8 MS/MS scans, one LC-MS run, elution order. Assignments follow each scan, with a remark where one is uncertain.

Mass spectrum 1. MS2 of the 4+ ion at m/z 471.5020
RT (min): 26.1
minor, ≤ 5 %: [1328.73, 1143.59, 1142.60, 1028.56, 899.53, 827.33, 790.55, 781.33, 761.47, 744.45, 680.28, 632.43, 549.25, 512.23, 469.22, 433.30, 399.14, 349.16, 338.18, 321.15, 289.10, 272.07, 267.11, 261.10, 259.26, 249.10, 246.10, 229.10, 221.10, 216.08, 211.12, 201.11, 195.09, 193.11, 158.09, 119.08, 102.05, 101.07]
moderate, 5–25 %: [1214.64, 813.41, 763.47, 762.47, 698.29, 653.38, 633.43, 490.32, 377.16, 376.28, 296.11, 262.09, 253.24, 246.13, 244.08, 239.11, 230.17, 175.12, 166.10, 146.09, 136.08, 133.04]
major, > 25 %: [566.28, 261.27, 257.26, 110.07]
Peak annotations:
- 102.05: imm(E)
- 110.07: imm(H)
- 133.04: imm(C(cam))
- 211.12: a2
- 221.10: b2-H2O
- 230.17: cleaved tag
- 239.11: b2
- 376.28: y1
- 399.14: b3
- 512.23: b4
- 680.28: b6-H2O
- 698.29: b6
- 790.55: y3
- 827.33: b7
Call: HTC[Carbamidomethyl]IADEHEGK[TMT6plex]K[TMT6plex]
Certainty: probable, 90%
Competing matches: none

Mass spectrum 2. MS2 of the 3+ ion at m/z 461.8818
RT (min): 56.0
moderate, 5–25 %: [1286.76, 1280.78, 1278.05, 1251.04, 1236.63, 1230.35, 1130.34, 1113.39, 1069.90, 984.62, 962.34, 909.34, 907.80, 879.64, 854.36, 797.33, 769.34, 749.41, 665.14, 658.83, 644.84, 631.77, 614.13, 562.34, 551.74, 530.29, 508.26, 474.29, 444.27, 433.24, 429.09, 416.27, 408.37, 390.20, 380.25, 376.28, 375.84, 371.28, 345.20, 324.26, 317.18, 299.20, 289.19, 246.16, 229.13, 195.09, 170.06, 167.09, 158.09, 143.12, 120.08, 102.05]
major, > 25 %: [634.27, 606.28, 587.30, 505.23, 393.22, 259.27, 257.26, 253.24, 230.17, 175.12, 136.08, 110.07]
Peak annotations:
- 102.05: imm(E)
- 110.07: imm(H)
- 120.08: imm(F)
- 136.08: imm(Y)
- 158.09: y1-NH3
- 167.09: GH-CO internal
- 175.12: y1
- 195.09: GH internal
- 229.13: y2-NH3
- 230.17: cleaved tag
- 246.16: y2
- 390.20: b1
- 393.22: y3
- 505.23: b2
- 530.29: y4
- 587.30: y5
- 606.28: a3
- 634.27: b3
- 769.34: a4
- 797.33: b4
- 854.36: b5
Call: [TMT6plex]-C[Carbamidomethyl]N[Deamidated]EYGHFAR
Certainty: confident, 99%
Competing matches: none

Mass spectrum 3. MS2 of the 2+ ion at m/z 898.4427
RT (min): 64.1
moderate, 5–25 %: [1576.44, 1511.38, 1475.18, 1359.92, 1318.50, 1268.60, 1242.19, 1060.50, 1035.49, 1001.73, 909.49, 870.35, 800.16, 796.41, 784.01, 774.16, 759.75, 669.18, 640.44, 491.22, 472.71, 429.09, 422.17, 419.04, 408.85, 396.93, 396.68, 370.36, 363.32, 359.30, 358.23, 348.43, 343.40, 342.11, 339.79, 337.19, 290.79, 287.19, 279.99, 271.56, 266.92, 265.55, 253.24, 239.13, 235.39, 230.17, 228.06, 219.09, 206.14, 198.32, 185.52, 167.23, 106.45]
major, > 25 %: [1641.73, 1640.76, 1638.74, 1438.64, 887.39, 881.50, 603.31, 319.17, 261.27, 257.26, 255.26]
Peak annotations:
- 230.17: cleaved tag
- 287.19: b1
- 319.17: y3
- 358.23: b2
- 491.22: y5
- 796.41: b7
- 870.35: y9-NH3
- 887.39: y9
- 909.49: b8
- 1268.60: y13
- 1438.64: y15
Call: [TMT6plex]-GAP[Oxidation]GPNGIP[Oxidation]GPEGDSGR
Certainty: unlikely, 35%
Competing matches: none

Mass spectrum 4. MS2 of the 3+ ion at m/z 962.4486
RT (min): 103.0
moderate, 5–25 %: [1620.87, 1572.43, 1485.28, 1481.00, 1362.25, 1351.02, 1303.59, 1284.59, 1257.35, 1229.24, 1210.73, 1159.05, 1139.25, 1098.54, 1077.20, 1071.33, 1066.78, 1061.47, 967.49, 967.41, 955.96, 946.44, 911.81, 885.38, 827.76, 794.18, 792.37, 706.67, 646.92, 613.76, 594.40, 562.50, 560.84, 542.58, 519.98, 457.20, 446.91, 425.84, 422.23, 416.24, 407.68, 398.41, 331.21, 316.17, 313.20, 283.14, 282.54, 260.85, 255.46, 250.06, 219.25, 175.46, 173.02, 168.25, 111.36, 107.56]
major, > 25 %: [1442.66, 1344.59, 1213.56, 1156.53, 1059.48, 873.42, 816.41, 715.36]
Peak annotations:
- 283.14: GPQ internal
- 416.24: b2
- 715.36: b5
- 792.37: y7
- 816.41: b6
- 873.42: b7
- 946.44: y9
- 1059.48: y10
- 1098.54: b9
- 1156.53: y11
- 1213.56: y12
- 1284.59: b11
- 1344.59: y13
- 1442.66: b13
Call: [TMT6plex]-GEQGNTGPQGETGVMGPP[Oxidation]GPP[Oxidation]GFQGDR
Certainty: likely, 75%
Competing matches: none

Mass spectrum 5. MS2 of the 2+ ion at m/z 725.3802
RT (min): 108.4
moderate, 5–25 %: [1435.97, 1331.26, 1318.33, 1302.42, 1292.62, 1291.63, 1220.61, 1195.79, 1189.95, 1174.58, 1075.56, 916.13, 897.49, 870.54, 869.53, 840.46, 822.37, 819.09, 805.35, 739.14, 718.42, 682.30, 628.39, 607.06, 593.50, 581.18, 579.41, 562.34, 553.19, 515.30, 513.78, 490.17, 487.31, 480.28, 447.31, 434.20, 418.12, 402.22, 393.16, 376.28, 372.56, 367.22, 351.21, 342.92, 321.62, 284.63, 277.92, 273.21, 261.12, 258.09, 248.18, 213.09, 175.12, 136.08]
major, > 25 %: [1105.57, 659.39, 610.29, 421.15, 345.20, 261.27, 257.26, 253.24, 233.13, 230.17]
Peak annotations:
- 136.08: imm(Y)
- 175.12: y1
- 230.17: cleaved tag
- 345.20: b1
- 402.22: b2
- 487.31: a3
- 515.30: b3
- 610.29: y5
- 628.39: b4
- 805.35: y7-NH3
- 822.37: y7
- 840.46: b6
- 897.49: b7
- 1105.57: y10
Call: [TMT6plex]-N[Deamidated]GILPDGTYNR
Certainty: confident, 99%
Competing matches: none

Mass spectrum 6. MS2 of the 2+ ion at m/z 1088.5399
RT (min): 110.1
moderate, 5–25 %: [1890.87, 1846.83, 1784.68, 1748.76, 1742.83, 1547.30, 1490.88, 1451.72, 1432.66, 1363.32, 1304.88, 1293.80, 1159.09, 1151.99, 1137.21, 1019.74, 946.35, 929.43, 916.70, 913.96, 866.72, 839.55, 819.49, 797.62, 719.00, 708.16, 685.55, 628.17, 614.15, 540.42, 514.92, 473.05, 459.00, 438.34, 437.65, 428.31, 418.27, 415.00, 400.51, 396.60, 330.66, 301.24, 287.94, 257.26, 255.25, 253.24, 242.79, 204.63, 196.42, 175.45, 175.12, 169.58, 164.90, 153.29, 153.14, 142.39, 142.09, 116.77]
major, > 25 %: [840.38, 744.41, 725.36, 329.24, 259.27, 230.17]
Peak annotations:
- 175.12: y1
- 230.17: cleaved tag
- 301.24: a1
- 329.24: b1
- 428.31: b2
- 725.36: y7
- 744.41: b6
- 840.38: y8
- 1432.66: y13
- 1451.72: b12
- 1748.76: y17
Call: [TMT6plex]-VVSGGDVYQTTN[Deamidated]GGSSVYR
Certainty: likely, 75%
Competing matches: none

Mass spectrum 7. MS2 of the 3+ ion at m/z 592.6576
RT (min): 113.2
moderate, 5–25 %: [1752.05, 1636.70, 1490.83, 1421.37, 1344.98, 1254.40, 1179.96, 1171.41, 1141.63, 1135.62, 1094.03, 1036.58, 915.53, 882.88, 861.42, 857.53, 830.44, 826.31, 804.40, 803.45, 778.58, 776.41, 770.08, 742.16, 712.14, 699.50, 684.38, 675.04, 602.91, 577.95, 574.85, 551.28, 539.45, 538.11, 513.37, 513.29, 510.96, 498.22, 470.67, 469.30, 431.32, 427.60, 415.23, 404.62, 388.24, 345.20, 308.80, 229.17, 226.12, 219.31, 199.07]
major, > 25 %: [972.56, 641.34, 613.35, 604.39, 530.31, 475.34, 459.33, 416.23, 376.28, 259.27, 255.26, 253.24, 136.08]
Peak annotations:
- 136.08: imm(Y)
- 199.07: TD[Dehydrated] internal
- 226.12: PQ internal
- 345.20: b1
- 376.28: y1
- 388.24: a2
- 416.23: b2
- 475.34: y2
- 513.29: b3
- 604.39: y3
- 613.35: a4
- 641.34: b4
- 684.38: y4-NH3
- 776.41: a5
- 804.40: b5
- 861.42: b6
- 915.53: y6
- 972.56: y7
- 1135.62: y8
Call: [TMT6plex]-DAPQYGLTD[Dehydrated]EVK[TMT6plex]
Certainty: possible, 50%
Competing matches: [TMT6plex]-DAPQYGLT[Dehydrated]DEVK[TMT6plex], unlikely, 35%

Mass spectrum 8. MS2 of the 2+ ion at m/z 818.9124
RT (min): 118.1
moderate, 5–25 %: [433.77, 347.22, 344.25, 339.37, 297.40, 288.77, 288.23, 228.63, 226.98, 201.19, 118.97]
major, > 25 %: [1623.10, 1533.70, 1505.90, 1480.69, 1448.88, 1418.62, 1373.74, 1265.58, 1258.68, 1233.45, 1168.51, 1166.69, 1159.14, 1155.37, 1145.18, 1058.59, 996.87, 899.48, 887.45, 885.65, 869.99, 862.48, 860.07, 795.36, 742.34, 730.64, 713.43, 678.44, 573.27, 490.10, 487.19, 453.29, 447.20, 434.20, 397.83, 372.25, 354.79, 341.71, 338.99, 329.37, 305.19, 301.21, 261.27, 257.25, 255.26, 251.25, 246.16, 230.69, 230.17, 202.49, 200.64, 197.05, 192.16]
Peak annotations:
- 230.17: cleaved tag
- 246.16: y2
- 301.21: b1
- 344.25: a2
- 372.25: b2
- 795.36: y7
- 899.48: b7
- 1265.58: y11
Call: [TMT6plex]-AAPPFEGVDYDAR
Certainty: confident, 99%
Competing matches: none

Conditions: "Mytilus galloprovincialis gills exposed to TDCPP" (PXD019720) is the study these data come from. Material from Mytilus galloprovincialis was analysed. Sample details: run type: fraction series; material: gills; mixed conditions: control, solvent control (acetone) and TDCPP 10 µg/L at 7 and 28 days; extract: high pH reversed-phase peptide fraction; fraction: fraction 2. Proteins were proteolysed with trypsin. The mass spectrometer used for acquisition was LTQ Orbitrap Elite.